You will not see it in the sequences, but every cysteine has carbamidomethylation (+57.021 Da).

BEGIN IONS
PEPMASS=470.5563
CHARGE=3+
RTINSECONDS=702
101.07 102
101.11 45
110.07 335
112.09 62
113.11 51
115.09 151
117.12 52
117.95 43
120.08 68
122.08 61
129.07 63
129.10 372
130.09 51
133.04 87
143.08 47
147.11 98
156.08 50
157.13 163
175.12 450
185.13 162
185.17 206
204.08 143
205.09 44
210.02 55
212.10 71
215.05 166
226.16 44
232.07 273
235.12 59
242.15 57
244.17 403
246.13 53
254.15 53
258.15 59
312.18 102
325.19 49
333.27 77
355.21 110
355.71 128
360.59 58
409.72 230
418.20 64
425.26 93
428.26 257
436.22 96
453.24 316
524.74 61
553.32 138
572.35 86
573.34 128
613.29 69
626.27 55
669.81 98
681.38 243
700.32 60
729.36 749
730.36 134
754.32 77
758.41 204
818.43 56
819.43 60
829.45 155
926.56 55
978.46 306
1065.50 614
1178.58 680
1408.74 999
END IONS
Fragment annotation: {"101.07": "imm. Q", "110.07": "imm. H", "112.09": "imm. R-NH3", "133.04": "imm. C(cam)", "175.12": "y1", "204.08": "a2", "232.07": "b2", "312.18": "y2", "409.72": "y6²⁺", "425.26": "y3", "524.74": "y8-NH3²⁺", "553.32": "y4", "669.81": "y10²⁺", "681.38": "y5", "818.43": "y6", "978.46": "y7", "1065.50": "y8", "1178.58": "y9"}
Possible identities: {"ACLSCHQQIHR": "99%"}
Monoisotopic mass: 1408.6452 Da
Neutral mass: 1408.647 Da
Order not fixed by the main ion series: none

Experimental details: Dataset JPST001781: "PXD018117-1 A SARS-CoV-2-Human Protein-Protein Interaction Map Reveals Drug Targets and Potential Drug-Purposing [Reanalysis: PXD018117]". Affinity-purification mass spectrometry was used to map physical interactions between 26 SARS-CoV-2 proteins, used as baits, and human host proteins in cultured human cells, to find druggable host factors. The protein sample was treated with trypsin for digestion. Source instrument: Q Exactive Plus.